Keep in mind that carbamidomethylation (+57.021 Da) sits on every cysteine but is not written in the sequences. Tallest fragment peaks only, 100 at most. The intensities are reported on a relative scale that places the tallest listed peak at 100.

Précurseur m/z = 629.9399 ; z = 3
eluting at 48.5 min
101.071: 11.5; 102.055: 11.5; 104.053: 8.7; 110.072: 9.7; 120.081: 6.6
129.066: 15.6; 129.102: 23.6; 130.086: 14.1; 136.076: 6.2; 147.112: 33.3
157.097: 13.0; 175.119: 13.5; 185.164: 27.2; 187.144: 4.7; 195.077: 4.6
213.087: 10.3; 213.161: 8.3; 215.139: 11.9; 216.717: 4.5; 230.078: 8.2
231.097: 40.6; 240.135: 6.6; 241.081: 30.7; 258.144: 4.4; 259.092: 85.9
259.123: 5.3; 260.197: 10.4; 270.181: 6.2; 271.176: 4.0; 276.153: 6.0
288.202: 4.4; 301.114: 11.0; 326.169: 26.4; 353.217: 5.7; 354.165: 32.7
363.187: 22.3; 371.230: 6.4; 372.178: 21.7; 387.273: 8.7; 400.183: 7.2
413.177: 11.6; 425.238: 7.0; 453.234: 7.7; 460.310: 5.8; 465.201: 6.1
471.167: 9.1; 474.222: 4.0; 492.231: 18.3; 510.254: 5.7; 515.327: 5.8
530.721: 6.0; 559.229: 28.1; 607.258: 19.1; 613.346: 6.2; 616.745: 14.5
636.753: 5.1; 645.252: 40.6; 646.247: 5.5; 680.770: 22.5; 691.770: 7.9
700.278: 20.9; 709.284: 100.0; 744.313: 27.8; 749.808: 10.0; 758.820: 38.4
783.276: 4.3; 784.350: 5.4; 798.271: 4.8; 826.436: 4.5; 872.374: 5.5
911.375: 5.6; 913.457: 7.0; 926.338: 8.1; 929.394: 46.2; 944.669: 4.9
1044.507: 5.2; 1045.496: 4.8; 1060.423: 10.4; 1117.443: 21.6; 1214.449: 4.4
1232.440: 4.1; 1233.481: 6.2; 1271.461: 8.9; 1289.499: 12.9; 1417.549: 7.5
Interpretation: EEIVGAGDGMGQHDESEK, probability 0.99
Modified residues: none | Chemical formula: C75H118N22O33S | Bond coverage: 16 of 17 | Measured neutral mass: 1886.798 Da | Order not fixed by the main ion series: none
Annotated peaks: 101.071 is imm(Q) | 102.055 is a1 | 104.053 is imm(M) | 110.072 is imm(H) | 129.066 is int. GA | 129.102 is y1-H2O | 130.086 is y1-NH3 | 147.112 is y1 | 157.097 is int. VG | 185.164 is int. IV-CO | 213.161 is int. IV | 230.078 is int. GDG | 231.097 is a2 | 241.081 is b2-H2O | 258.144 is y2-H2O | 259.092 is b2 | 270.181 is int. IVG | 276.153 is y2 | 301.114 is int. GAGD | 354.165 is b3-H2O | 363.187 is y3 | 372.178 is b3 | 453.234 is b4-H2O | 465.201 is y8^2 | 474.222 is y4-H2O | 492.231 is y4 | 510.254 is b5-H2O | 530.721 is y9^2 | 559.229 is y10^2 | 607.258 is y5 | 616.745 is y11^2 | 636.753 is y12-NH3^2 | 645.252 is y12^2 | 680.770 is y13^2 | 700.278 is y14-H2O^2 | 709.284 is y14^2 | 744.313 is y6 | 749.808 is y15-H2O^2 | 758.820 is y15^2 | 872.374 is y7 | 911.375 is y8-H2O | 929.394 is y8 | 1060.423 is y9 | 1117.443 is y10 | 1289.499 is y12 | 1417.549 is y14

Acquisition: The peptides come from proteins digested with trypsin. MS/MS fragmentation: HCD.